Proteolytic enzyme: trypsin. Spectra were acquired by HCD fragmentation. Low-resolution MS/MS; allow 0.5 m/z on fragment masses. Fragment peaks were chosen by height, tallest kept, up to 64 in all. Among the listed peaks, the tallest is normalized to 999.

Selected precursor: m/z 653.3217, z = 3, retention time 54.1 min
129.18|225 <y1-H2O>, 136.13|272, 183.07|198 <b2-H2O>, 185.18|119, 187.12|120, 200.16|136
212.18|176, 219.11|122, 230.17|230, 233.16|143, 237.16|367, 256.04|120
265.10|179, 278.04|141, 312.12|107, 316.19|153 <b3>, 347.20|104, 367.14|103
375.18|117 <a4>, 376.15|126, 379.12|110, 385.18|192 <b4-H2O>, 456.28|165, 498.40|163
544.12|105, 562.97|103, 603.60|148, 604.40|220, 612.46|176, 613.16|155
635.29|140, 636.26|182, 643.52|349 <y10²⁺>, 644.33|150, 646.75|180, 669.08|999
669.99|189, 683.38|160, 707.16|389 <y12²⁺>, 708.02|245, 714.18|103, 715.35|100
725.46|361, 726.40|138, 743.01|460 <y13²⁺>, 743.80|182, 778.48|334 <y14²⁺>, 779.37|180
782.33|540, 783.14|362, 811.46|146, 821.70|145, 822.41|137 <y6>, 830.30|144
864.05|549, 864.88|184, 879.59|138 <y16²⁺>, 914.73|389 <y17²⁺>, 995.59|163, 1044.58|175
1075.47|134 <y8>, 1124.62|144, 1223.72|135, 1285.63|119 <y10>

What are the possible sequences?
1) [+42.0106]-SADSAAGAPLPRLC[+57.0215]C[+57.0215]LEK (prob. 99%)

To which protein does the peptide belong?
Na(+)/H(+) exchange regulatory cofactor NHE-RF1 (A0A480M1R3), residues 72 to 89; it is shared, with other genes numbering 17.

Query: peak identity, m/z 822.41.
The ion y6 gives the peak at m/z 822.41; it corresponds to the last 6 residues (LCCLEK), charge 1+.

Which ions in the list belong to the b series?
b3.